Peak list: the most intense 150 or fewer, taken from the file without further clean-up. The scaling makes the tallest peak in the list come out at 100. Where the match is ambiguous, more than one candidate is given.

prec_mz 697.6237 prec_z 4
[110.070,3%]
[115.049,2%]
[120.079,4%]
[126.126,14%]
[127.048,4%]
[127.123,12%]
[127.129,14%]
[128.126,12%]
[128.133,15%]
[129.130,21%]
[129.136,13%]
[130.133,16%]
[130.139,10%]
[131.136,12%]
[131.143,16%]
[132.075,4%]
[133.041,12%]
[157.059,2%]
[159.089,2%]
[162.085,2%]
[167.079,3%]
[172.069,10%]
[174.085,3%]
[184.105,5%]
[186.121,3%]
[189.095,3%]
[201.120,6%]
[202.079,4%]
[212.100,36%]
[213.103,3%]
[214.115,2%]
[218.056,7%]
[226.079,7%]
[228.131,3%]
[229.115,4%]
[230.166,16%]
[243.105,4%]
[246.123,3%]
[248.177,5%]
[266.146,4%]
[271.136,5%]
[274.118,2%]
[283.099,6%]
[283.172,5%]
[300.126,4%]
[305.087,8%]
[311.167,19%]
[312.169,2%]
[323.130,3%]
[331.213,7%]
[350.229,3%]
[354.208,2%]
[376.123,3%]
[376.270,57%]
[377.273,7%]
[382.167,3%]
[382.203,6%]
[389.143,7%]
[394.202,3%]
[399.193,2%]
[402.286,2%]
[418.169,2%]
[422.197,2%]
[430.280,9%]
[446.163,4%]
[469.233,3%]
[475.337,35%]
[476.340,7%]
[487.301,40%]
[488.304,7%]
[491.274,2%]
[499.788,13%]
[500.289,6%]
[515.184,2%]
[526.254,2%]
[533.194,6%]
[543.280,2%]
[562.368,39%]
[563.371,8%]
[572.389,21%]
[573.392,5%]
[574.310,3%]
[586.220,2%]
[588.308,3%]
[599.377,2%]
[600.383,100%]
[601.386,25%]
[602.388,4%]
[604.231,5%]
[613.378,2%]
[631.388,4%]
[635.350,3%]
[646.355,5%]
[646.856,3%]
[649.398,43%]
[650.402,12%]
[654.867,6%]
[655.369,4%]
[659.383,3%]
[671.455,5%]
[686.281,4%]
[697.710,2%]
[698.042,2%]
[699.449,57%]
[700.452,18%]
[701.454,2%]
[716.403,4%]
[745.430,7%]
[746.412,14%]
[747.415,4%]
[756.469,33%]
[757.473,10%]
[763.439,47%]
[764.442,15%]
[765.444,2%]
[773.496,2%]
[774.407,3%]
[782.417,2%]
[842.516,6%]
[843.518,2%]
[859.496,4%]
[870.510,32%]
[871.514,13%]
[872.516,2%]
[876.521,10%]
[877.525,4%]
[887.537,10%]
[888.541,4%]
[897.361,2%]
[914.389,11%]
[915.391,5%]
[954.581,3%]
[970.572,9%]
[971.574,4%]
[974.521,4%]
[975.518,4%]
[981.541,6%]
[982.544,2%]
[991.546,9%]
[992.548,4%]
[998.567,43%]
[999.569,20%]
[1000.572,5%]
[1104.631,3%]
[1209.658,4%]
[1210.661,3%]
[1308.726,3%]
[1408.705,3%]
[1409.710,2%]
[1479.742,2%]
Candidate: (+229.16)-TVGIVGNQPNVASGC(+57.02)LDINSSVK(+229.16)
Confidence in the match: high, 99%
Monoisotopic mass: 2786.5002 Da
Mass error: -12.4 ppm
Backbone bonds with an ion: 19 of 22
Organism: Mus musculus
Fragment matches:
* 126.126 = reporter
* 127.123 = reporter
* 127.129 = reporter
* 128.126 = reporter
* 128.133 = reporter
* 129.130 = reporter
* 129.136 = reporter
* 130.133 = reporter
* 130.139 = reporter
* 131.136 = reporter
* 131.143 = reporter
* 133.041 = immonium C(cam)
* 172.069 = GN internal
* 174.085 = NS-CO internal
* 184.105 = PN-CO internal
* 186.121 = NV-CO internal
* 201.120 = LD-CO internal
* 202.079 = NS internal
* 212.100 = PN internal
* 213.103 = PN internal M+1
* 214.115 = NV internal
* 218.056 = GC(+57.02) internal
* 228.131 = IN internal
* 229.115 = LD internal
* 230.166 = cleaved tag
* 243.105 = NQ internal
* 246.123 = C(+57.02)L-CO internal
* 271.136 = VGN internal
* 274.118 = C(+57.02)L internal
* 300.126 = GNQ internal
* 305.087 = SGC(+57.02) internal
* 311.167 = PNV internal
* 312.169 = PNV internal M+1
* 331.213 = b_1+
* 376.123 = ASGC(+57.02) internal
* 376.270 = y_1+
* 377.273 = y_1+ M+1
* 382.203 = PNVA internal
* 389.143 = C(+57.02)LD internal
* 399.193 = VGNQ internal
* 402.286 = a_2+
* 418.169 = SGC(+57.02)L internal
* 430.280 = b_2+
* 446.163 = GC(+57.02)LD internal
* 469.233 = PNVAS internal
* 475.337 = y_2+
* 476.340 = y_2+ M+1
* 487.301 = b_3+
* 488.304 = b_3+ M+1
* 526.254 = PNVASG internal
* 562.368 = y_3+
* 563.371 = y_3+ M+1
* 572.389 = a_4+
* 573.392 = a_4+ M+1
* 600.383 = b_4+
* 601.386 = b_4+ M+1
* 602.388 = b_4+ M+2
* 631.388 = y_4-H2O+
* 649.398 = y_4+
* 650.402 = y_4+ M+1
* 671.455 = a_5+
* 699.449 = b_5+
* 700.452 = b_5+ M+1
* 701.454 = b_5+ M+2
* 745.430 = y_5-H2O+
* 746.412 = y_5-NH3+
* 747.415 = y_5-NH3+ M+1
* 756.469 = b_6+
* 757.473 = b_6+ M+1
* 763.439 = y_5+
* 764.442 = y_5+ M+1
* 765.444 = y_5+ M+2
* 842.516 = a_7+
* 843.518 = a_7+ M+1
* 859.496 = y_6-NH3+
* 870.510 = b_7+
* 871.514 = b_7+ M+1
* 872.516 = b_7+ M+2
* 876.521 = y_6+
* 877.525 = y_6+ M+1
* 970.572 = a_8+
* 971.574 = a_8+ M+1
* 974.521 = y_7-NH3+
* 975.518 = y_7-NH3+ M+1
* 981.541 = b_8-NH3+
* 982.544 = b_8-NH3+ M+1
* 991.546 = y_7+
* 992.548 = y_7+ M+1
* 998.567 = b_8+
* 999.569 = b_8+ M+1
* 1000.572 = b_8+ M+2
* 1104.631 = y_8+
* 1209.658 = b_10+
* 1210.661 = b_10+ M+1
* 1308.726 = b_11+
* 1408.705 = y_11+
* 1409.710 = y_11+ M+1
* 1479.742 = y_12+

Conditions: Derived from Mus musculus. Experimental condition: run type: fraction series; material: striatum; mixed conditions: vehicle + L-dopa and sitagliptin + L-dopa; fraction: fraction 07. The digesting enzyme was trypsin. Recorded with HCD fragmentation (instrument: Orbitrap Exploris 240).